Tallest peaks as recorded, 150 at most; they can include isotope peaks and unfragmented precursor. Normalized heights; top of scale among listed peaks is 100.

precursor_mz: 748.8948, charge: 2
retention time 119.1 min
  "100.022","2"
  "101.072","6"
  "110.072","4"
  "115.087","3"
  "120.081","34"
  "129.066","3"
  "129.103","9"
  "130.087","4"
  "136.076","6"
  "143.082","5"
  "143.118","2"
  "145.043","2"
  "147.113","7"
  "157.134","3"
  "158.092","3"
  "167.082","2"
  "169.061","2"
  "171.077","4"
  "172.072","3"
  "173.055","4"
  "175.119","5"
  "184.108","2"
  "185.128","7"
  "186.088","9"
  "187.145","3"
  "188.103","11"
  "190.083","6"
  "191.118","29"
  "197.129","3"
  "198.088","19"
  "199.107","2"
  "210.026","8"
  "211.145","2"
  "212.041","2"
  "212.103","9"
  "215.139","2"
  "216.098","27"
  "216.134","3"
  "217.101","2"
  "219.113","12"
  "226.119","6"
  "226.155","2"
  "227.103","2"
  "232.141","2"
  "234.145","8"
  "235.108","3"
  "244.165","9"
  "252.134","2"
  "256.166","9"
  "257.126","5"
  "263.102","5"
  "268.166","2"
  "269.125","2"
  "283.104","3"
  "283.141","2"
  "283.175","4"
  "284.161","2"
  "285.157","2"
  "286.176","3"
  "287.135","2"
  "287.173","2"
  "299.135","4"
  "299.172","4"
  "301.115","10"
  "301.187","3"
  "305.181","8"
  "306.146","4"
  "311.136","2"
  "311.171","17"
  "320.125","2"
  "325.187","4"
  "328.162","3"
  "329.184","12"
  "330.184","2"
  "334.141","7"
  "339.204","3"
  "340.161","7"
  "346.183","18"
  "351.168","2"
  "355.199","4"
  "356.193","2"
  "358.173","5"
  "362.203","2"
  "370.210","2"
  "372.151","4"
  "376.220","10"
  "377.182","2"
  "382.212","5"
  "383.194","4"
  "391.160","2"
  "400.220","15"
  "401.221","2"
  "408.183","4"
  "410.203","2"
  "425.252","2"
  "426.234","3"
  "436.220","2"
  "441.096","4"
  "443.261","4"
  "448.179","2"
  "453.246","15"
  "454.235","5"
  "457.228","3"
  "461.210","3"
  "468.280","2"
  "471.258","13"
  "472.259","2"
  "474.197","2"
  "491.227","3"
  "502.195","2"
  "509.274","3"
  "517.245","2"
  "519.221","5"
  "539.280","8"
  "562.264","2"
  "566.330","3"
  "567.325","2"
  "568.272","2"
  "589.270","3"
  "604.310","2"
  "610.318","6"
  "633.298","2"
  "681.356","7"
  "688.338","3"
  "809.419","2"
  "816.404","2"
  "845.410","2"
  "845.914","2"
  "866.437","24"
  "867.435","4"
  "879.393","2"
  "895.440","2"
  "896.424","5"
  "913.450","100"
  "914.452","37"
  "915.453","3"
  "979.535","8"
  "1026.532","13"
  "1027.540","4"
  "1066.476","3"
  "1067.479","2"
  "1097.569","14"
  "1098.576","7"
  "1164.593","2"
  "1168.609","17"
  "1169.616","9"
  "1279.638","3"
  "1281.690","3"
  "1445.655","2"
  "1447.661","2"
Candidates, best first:
* NTIAAIPQVQDNGR	0.99
Formula: C62H105N21O22
Calculated mass: 1495.7743 Da
Error: +0.5 ppm
Intensity explained: 53%
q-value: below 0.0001
Precursor neutral mass: 1495.775 Da
Stretches of unproven order: N1-T2
Fragment matches: {"101.072": "Q immonium", "115.087": "AA-CO internal", "143.082": "AA internal", "157.134": "IA-CO internal", "158.092": "y1-NH3", "172.072": "NG internal", "175.119": "y1", "185.128": "IA internal", "187.145": "TI-CO internal", "188.103": "a2", "197.129": "TI-H2O internal", "198.088": "b2-H2O", "211.145": "IP internal", "215.139": "TI internal", "216.098": "b2", "217.101": "b2 M+1", "226.119": "PQ internal", "232.141": "y2", "256.166": "IAA internal", "268.166": "TIA-H2O internal", "286.176": "TIA internal", "301.187": "a3", "311.171": "b3-H2O", "325.187": "PQV internal", "329.184": "b3", "330.184": "b3 M+1", "339.204": "IPQ internal", "346.183": "y3", "356.193": "QVQ internal", "382.212": "b4-H2O", "383.194": "b4-NH3", "400.220": "b4", "401.221": "b4 M+1", "443.261": "a5", "453.246": "b5-H2O", "454.235": "b5-NH3", "457.228": "y8²⁺", "461.210": "y4", "471.258": "b5", "472.259": "b5 M+1", "566.330": "b6-H2O", "568.272": "PQVQD internal", "589.270": "y5", "688.338": "y6", "816.404": "y7", "895.440": "y8-H2O", "896.424": "y8-NH3", "913.450": "y8", "914.452": "y8 M+1", "915.453": "y8 M+2", "1026.532": "y9", "1027.540": "y9 M+1", "1097.569": "y10", "1098.576": "y10 M+1", "1168.609": "y11", "1169.616": "y11 M+1", "1281.690": "y12"}

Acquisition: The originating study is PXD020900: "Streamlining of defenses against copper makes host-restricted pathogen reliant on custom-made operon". The sample was obtained from Bordetella bronchiseptica. Recorded for this sample: material: cells; medium: Stainer-Scholte medium. Enzyme: trypsin. Data were collected on Q Exactive.